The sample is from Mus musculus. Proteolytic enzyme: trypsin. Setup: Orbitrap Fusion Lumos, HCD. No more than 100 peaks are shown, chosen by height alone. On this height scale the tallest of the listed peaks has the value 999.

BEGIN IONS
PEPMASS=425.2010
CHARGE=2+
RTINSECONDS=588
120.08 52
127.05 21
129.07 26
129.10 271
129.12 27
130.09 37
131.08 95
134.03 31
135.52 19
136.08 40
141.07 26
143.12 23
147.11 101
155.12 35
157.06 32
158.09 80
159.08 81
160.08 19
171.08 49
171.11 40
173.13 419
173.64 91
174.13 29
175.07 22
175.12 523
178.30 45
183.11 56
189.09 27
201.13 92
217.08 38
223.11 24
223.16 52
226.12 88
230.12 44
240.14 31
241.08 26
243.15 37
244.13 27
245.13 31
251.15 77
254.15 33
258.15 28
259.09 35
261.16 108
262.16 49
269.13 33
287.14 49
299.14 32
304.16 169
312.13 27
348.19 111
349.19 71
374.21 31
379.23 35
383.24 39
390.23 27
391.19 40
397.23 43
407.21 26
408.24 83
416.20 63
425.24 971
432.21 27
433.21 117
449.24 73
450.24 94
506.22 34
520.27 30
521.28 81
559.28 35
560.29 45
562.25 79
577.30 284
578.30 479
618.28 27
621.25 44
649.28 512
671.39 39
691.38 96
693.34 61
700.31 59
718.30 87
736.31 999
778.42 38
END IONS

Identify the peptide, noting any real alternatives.
ISSEEER, 99%

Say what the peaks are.
736.31 is y6; 175.12 is y1; 649.28 is y5; 173.13 is a2; 304.16 is y2; 433.21 is y3; 201.13 is b2; 718.30 is y6-H2O; 158.09 is y1-NH3; 562.25 is y4; 416.20 is parent-H2O 2+; 183.11 is b2-H2O; 287.14 is y2-NH3; 217.08 is int. SE; 259.09 is int. EE; 174.13 is a2 iso1; 189.09 is int. SE-CO

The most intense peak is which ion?
That peak, m/z 736.31, is y6: the last 6 residues (SSEEER), charge 1+.